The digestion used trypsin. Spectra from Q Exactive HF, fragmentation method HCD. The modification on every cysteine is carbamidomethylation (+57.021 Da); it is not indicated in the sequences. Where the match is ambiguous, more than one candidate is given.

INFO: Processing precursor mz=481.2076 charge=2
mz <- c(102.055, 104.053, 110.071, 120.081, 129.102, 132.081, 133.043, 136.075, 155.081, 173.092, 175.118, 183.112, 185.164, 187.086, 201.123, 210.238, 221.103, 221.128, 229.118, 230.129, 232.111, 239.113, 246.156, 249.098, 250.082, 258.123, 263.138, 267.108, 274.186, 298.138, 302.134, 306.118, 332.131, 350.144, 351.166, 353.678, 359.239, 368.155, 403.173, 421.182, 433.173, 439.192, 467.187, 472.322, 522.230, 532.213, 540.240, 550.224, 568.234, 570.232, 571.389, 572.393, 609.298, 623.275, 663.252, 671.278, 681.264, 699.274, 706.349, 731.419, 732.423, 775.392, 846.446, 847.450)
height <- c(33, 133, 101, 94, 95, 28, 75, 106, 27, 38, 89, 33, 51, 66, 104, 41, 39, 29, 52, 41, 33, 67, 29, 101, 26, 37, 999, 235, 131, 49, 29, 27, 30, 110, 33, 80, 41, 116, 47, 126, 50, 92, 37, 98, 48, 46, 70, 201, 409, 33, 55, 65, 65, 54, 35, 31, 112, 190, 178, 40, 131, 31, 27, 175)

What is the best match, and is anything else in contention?
EHTAEMPF 95%

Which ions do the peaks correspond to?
[(102.055, "a1"), (104.053, "imm. M"), (110.071, "imm. H"), (120.081, "imm. F"), (155.081, "int TA-H2O"), (173.092, "int TA"), (239.113, "a2"), (249.098, "b2-H2O"), (263.138, "y2"), (267.108, "b2"), (302.134, "int TAE"), (350.144, "b6^2+"), (368.155, "b3"), (421.182, "b4-H2O"), (433.173, "int TAEM"), (439.192, "b4"), (540.240, "a5"), (550.224, "b5-H2O"), (568.234, "b5"), (671.278, "a6"), (681.264, "b6-H2O"), (699.274, "b6")]

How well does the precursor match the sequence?
Against the calculated m/z of 481.2078, the error is -0.5 ppm.

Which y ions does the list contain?
y2.

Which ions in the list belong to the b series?
b2, b3, b4, b5 and b6.